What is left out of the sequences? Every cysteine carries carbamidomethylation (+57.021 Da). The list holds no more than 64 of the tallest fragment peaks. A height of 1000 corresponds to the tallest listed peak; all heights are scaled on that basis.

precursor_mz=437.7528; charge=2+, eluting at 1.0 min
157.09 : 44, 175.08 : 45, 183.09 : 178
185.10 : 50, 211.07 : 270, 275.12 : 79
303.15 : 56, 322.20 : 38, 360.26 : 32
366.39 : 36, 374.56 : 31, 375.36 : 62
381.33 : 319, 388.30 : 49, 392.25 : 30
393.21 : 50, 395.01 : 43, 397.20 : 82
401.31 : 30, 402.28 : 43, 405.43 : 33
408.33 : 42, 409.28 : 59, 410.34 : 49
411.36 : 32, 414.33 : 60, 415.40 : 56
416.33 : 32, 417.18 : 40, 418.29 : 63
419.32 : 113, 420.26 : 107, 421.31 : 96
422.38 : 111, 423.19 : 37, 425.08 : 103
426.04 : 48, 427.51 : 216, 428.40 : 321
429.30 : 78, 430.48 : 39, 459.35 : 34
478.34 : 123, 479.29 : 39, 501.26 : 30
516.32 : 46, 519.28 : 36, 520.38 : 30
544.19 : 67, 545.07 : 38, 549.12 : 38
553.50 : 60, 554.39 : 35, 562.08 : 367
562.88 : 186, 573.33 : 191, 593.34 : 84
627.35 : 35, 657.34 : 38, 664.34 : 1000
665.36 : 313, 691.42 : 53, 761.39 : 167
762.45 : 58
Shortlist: no confident match
Measured neutral mass: 873.491 Da

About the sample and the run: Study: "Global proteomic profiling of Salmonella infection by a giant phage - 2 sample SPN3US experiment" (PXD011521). Digestion of the proteins employed trypsin. For these measurements the instrument was LTQ Orbitrap Velos. Expect fragment mass errors of up to 0.5 m/z.